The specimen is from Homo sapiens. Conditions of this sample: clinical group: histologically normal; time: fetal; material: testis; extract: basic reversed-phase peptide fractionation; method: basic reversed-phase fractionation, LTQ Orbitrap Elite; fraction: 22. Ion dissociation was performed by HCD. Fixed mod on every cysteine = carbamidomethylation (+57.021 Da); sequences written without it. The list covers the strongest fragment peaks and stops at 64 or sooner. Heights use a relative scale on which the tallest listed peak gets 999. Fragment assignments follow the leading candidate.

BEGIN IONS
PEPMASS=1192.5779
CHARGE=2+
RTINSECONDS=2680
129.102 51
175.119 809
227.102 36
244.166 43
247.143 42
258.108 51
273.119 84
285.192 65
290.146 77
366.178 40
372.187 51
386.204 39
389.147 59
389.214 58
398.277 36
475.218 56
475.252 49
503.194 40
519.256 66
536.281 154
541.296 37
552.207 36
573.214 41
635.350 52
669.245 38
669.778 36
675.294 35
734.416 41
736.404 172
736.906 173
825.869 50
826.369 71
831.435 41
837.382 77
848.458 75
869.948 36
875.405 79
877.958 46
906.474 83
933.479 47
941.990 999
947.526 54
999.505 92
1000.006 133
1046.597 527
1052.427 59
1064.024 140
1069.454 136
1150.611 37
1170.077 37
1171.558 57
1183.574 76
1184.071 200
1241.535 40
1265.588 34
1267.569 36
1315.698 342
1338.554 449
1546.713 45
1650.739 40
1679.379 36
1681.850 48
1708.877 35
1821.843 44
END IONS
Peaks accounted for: 941.99 (y18++), 175.12 (y1), 1046.60 (y9), 1338.55 (b14), 1315.70 (y12), 1184.07 (parent-NH3++), 736.91 (y13++ iso1), 736.40 (y13++), 536.28 (y4), 1064.02 (y20++), 1069.45 (b11), 1000.01 (y19++ iso1), 999.51 (y19++), 273.12 (y2-NH3), 906.47 (y17++), 875.41 (b18++), 290.15 (y2), 1183.57 (parent-H2O++), 848.46 (y7), 826.37 (b17++ iso1), 519.26 (y4-NH3), 1052.43 (b11-NH3), 389.21 (y3), 947.53 (y8), 635.35 (y5), 372.19 (y3-NH3), 258.11 (b3), 825.87 (b17++), 933.48 (y18-NH3++), 877.96 (y16++), 247.14 (VF internal), 734.42 (y6), 573.21 (b6), 831.44 (y7-NH3), 1650.74 (b17), 669.25 (b8-H2O), 669.78 (b14++), 227.10 (PE internal)
Leading candidate: AGEEDAGGPERPGDVVNVVFVDR
Confidence: almost certain
Formula: C101H158N30O37
Calculated mass: 2383.1404 Da
Intensity explained: 83%
Bond coverage: 16 of 22
Protein: Ferredoxin-2, mitochondrial (FDX2, Q6P4F2)
Position in protein: 53-75
Taxon: Homo sapiens
Observed mass: 2383.141 Da